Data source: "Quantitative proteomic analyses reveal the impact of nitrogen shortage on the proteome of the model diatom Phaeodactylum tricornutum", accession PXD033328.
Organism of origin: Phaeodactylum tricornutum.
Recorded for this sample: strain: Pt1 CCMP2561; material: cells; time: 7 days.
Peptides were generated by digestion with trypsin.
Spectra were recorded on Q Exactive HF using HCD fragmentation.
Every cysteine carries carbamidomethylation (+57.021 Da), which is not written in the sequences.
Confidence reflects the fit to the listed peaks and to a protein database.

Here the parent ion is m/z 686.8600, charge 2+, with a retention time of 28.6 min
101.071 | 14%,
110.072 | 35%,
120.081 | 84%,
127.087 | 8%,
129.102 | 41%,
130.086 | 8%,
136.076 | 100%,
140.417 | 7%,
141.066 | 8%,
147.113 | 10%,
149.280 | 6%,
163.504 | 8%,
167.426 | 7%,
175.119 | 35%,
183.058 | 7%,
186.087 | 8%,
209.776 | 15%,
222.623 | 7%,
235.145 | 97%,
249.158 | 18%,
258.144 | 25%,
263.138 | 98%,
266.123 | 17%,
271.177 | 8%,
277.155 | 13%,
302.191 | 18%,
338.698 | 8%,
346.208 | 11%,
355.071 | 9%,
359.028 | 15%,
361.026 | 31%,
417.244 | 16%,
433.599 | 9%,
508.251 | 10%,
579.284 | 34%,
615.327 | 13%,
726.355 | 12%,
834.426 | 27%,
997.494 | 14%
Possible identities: {"VYIYSSGSVAAQK": 0.99}
PTMs: none
Chemical formula: C62H97N15O20
Precursor mass error: +1.5 ppm
Intensity explained: 54%
Cleavages seen: 6 of 12
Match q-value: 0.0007
Source protein: Probable methylthioribulose-1-phosphate dehydratase (PHATRDRAFT_31147, B7GDY8)
Residues: 449-461
Protein's organism: Phaeodactylum tricornutum
Neutral mass: 1371.705 Da
Labelled peaks:
- 101.07: immonium Q
- 129.10: y1-H2O
- 130.09: y1-NH3
- 136.08: immonium Y
- 147.11: y1
- 235.15: a2
- 249.16: internal YI-CO
- 258.14: y2-NH3
- 263.14: b2
- 277.16: internal YI
- 346.21: y3
- 417.24: y4
- 834.43: y9
- 997.49: y10